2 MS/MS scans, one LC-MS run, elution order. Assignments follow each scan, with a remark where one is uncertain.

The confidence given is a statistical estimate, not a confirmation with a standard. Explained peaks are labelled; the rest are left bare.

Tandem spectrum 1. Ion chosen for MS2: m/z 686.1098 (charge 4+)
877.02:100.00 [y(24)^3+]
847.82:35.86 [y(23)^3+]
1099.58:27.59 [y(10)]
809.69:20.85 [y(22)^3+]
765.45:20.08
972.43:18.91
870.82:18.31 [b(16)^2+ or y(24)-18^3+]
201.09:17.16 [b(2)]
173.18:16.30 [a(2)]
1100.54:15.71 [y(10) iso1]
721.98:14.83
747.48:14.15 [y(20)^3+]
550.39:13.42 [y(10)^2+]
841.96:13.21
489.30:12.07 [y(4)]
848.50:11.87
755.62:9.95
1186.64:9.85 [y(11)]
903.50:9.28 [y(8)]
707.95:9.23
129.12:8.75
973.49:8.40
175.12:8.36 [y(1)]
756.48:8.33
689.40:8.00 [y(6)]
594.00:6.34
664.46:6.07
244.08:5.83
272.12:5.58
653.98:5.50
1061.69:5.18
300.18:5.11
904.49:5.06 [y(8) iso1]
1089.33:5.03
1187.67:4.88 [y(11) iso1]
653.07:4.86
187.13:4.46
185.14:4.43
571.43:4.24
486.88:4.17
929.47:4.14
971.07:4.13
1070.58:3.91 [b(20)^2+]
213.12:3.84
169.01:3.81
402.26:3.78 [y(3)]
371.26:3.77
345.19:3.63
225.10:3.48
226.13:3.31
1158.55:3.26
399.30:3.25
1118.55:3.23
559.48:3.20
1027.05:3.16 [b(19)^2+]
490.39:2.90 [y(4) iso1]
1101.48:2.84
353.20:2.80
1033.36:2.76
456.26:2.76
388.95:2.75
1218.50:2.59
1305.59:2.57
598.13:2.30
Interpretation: ISN[Deamidated]GEGVERVFQTHSPVVDSISVKR - 90%
Precursor error: -1.6 ppm; Matched intensity: 58%; Observed mass: 2740.410 Da

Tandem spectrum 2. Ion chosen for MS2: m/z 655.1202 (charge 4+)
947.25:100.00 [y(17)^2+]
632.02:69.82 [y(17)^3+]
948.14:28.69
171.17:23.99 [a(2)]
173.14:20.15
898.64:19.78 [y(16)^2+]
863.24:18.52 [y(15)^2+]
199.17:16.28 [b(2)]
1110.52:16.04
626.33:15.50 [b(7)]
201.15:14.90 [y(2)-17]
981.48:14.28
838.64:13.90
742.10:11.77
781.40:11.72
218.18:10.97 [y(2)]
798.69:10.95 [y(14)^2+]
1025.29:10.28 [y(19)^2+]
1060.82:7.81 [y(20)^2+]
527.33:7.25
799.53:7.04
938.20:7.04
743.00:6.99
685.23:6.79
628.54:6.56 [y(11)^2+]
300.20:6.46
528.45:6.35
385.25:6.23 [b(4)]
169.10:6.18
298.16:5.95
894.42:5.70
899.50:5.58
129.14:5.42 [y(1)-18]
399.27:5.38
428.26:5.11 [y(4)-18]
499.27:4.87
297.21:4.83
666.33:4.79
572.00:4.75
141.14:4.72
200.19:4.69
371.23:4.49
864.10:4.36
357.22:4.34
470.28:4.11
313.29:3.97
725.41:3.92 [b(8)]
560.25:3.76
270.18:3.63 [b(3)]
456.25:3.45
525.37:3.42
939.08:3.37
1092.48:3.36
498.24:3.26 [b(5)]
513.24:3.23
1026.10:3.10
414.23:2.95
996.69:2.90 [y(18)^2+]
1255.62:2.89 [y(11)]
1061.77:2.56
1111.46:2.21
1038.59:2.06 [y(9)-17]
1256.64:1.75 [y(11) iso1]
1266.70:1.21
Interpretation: VVADIAGVPAQIN[Deamidated]IAEVRKPELDAK - 45%; else VVADIAGVPAQ[Deamidated]INIAEVRKPELDAK - 40%
Observed mass: 2616.452 Da

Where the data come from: The protein sample was treated with trypsin for digestion. MS/MS on Orbitrap Fusion, fragmentation by HCD. Fragment m/z values are accurate only to about 0.5.